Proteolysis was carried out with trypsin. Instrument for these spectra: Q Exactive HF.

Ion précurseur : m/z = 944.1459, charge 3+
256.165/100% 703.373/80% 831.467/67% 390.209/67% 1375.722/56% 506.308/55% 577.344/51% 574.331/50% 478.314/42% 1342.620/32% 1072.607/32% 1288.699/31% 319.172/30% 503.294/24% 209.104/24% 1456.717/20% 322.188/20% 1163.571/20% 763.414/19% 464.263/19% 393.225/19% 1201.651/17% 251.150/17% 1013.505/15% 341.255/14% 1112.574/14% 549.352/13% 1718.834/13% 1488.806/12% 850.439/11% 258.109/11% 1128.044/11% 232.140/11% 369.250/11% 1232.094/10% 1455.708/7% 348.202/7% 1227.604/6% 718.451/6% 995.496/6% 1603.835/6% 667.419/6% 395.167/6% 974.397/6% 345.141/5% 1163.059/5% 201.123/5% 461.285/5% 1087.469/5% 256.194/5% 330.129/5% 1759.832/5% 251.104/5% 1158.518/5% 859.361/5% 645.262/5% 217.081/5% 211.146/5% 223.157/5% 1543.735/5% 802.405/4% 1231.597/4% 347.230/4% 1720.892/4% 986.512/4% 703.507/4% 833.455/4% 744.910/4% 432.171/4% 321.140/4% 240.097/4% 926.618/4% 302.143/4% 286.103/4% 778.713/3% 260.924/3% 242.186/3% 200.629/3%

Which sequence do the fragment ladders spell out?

The precursor appears at m/z 944.1459 with charge 3+; its neutral mass is 2829.416 Da.

y series read C-terminus first; origin at water plus a proton (19.018):
y2 232.140: +213.122 = perhaps G + R, or N + V (order unknown)
y3 319.172: +87.032 = S
y4 390.209: +71.037 = A
y5 503.294: +113.085 = L/I
y6 574.331: +71.037 = A
y7 703.373: +129.042 = E
y8 831.467: +128.094 = K
y10 1072.607: +241.140 = perhaps L/I + Q (order unknown)
y11 1201.651: +129.044 = E
y12 1288.699: +87.048 = S
y13 1375.722: +87.023 = S
y14 1488.806: +113.084 = L/I
y15 1603.835: +115.029 = D
From the last y ion up to MH+: 1226.59 = a gap, left open

b ions read from the N-terminal end; the starting point is a proton (1.007):
b 256.165: +255.158 = perhaps R + V (order unknown)
b 369.250: +113.085 = L/I
b 506.308: +137.058 = H
b 577.344: +71.036 = A
b 763.414: +186.070 = perhaps W, or A + D, or E + G (order unknown)
b 850.439: +87.025 = S
b 1013.505: +163.066 = Y
b 1112.574: +99.069 = V
b 1227.604: +115.030 = D
b 1342.620: +115.016 = D
b 1455.708: +113.088 = L/I

Putting the steps together: {255.158}LHA{186.070}SYVDDLSSE{241.140}KEALAS{213.122}. This is not a full sequence. Any L could be I.

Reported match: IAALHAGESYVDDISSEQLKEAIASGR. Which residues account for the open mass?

The gap of 255.158 is IAA, calculated 255.158.
The gap of 186.070 is GE, calculated 186.064.
The gap of 241.140 is QL, calculated 241.143.
The gap of 213.122 is GR, calculated 213.123.
Peptide mass: 2829.414 Da (calculated).

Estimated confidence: 99%
Ions assigned:
232.140 → y_2
319.172 → y_3
390.209 → y_4
503.294 → y_5
574.331 → y_6
703.373 → y_7
831.467 → y_8
1072.607 → y_10
1201.651 → y_11
1288.699 → y_12
1375.722 → y_13
1488.806 → y_14
744.910 → y_14²⁺
1603.835 → y_15
1718.834 → y_16
1163.059 → y_22²⁺
1231.597 → y_23²⁺
256.165 → b_3
369.250 → b_4
506.308 → b_5
577.344 → b_6
763.414 → b_8
850.439 → b_9
1013.505 → b_10
1112.574 → b_11
1227.604 → b_12
1342.620 → b_13
1455.708 → b_14
302.143 → y_3-NH3
464.263 → y_9-NH3²⁺
995.496 → b_10-H2O
341.255 → a_4
478.314 → a_5
549.352 → a_6
201.123 → int IS
209.104 → int HA
217.081 → int ES
223.157 → int LH-CO
240.097 → int EQ-H2O
242.186 → int LK
251.104 → int SY
251.150 → int LH
258.109 → int EQ
322.188 → int ALH
330.129 → int VDD
345.141 → int SEQ
393.225 → int AALH
395.167 → int HAGE
432.171 → int SSEQ
1232.094 → y_23²⁺ iso1